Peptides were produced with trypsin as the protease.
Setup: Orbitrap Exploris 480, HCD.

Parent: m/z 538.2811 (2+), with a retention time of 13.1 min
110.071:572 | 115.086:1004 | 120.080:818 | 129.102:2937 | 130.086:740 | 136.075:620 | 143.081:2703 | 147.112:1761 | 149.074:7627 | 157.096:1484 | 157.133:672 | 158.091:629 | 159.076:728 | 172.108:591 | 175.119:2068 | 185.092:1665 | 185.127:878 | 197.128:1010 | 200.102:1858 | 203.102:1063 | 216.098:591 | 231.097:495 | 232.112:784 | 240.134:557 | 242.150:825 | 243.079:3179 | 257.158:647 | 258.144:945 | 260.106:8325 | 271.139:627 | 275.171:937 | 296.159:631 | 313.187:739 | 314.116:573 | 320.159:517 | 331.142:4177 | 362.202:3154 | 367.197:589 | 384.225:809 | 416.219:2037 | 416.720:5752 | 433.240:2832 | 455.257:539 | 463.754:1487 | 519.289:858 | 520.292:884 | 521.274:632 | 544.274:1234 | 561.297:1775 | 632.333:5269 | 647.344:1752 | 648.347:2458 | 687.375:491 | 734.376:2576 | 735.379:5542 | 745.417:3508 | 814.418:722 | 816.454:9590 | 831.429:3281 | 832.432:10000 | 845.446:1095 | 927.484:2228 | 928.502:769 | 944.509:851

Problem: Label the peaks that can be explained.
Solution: [(129.102, "y(1)-H2O"), (130.086, "y(1)-NH3"), (147.112, "y(1)"), (157.133, "int(AL-CO)"), (159.076, "int(AS)"), (172.108, "int(QA-CO)"), (185.127, "int(AL)"), (200.102, "int(QA)"), (216.098, "int(SQ)"), (232.112, "a(2)"), (243.079, "b(2)-NH3"), (257.158, "y(2)-H2O"), (258.144, "y(2)-NH3"), (260.106, "b(2)"), (271.139, "int(AQA)"), (275.171, "y(2)"), (313.187, "int(QAL)"), (314.116, "b(3)-NH3"), (331.142, "b(3)"), (362.202, "y(3)"), (384.225, "int(QALA)"), (433.240, "y(4)"), (463.754, "y(9)-H2O++"), (544.274, "y(5)-NH3"), (561.297, "y(5)"), (632.333, "y(6)"), (745.417, "y(7)"), (816.454, "y(8)"), (927.484, "y(9)-NH3"), (944.509, "y(9)")]

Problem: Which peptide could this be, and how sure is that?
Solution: MQALAQASQK (0.99)
Likely co-fragmented peptide: AAVPSGASTGVR, 2+, precursor 536.79. Ions: b(2) 143.081, y(1) 175.119, b(3) 242.150, y(5) 519.289, y(7) 647.344, y(8) 734.376, y(9) 831.429